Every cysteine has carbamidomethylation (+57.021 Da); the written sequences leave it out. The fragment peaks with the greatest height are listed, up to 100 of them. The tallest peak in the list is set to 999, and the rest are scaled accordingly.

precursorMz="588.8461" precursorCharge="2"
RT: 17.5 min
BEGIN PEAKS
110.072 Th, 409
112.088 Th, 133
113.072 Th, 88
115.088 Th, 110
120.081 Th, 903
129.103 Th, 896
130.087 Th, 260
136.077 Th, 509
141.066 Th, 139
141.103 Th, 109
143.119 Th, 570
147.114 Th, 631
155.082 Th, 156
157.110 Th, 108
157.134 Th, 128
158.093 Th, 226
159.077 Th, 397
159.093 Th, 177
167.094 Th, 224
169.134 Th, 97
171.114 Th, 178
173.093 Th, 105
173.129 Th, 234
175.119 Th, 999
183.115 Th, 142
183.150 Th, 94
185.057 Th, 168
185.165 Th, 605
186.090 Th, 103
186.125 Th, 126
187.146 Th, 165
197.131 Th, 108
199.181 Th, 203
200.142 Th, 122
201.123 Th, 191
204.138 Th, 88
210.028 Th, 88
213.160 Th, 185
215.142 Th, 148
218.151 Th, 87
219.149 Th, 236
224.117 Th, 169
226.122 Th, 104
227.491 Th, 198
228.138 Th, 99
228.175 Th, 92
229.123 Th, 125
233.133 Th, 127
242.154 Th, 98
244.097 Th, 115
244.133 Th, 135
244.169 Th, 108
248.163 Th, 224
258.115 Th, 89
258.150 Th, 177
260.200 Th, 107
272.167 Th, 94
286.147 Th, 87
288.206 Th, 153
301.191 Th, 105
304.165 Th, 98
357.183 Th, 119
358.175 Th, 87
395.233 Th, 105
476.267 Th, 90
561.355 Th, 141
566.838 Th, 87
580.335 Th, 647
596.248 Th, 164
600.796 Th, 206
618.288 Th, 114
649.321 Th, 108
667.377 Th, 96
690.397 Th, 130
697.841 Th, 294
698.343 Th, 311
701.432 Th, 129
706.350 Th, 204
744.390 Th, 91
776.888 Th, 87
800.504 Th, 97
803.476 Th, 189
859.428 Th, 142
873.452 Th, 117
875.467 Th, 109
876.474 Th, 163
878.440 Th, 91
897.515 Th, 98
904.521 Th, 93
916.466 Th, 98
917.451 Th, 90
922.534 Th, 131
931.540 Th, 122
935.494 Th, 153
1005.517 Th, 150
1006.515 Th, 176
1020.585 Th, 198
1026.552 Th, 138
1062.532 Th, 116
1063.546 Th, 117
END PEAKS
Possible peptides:
- RGYVLTLQAR (99%)
Elemental formula: C52H89N17O14
Calculated mass: 1175.6775 Da
Error: +0.1 ppm
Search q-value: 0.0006
Order not shown by the fragments: G2-Y3, L5-T6
Explained peaks: immonium R-NH3 (112.09) | immonium Y (136.08) | y_1-H2O (157.11) | y_1-NH3 (158.09) | y_1 (175.12) | b_4 (476.27) | precursor-NH3++ (580.34) | b_6 (690.40) | y_6 (701.43) | y_7 (800.50) | b_7 (803.48) | b_8 (931.54) | y_9 (1020.59)

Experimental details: Digestion protease: trypsin. Data were collected with HCD fragmentation on Q Exactive HF.